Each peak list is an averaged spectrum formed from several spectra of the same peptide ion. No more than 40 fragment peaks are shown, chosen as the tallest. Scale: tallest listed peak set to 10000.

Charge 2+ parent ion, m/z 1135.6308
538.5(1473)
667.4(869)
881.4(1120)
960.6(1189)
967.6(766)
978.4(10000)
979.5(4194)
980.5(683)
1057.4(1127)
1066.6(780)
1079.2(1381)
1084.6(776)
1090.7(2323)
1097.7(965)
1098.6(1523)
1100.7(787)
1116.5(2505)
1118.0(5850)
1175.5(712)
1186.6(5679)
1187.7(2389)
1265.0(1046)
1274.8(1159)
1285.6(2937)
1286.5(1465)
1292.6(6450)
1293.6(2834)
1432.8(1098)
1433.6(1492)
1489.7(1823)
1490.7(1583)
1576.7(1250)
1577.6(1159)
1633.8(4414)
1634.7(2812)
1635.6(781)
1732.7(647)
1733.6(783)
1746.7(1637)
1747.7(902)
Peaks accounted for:
667.4,y5
881.4,y7 +TL
978.4,y8 +P
1186.6,y10 +AH
1285.6,y11 +V
1432.8,y12 +F
1489.7,y13 +G
1576.7,y14 +S
1633.8,y15 +G
1746.7,y16 +L
1084.6,b11
1292.6,b13 +AH
1732.7,b17
967.6,b10-H2O
1066.6,b11-H2O
979.5,y8 isotope
1187.7,y10 isotope
1286.5,y11 isotope
1293.6,b13 isotope
1577.6,y14 isotope
1634.7,y15 isotope
1733.6,b17 isotope
1747.7,y16 isotope
Assignment: PSILLLGSGFVAHPTLEYLSR
Estimated confidence: 0.99
Modified residues: none | Bond coverage: 11 of 20 | Protein: Saccharopine dehydrogenase [NADP(+), L-glutamate-forming] (lys9, O59711)

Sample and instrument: Sample species: Schizosaccharomyces pombe. How were the ions fragmented? By CID. Low-resolution MS/MS; allow 0.5 m/z on fragment masses.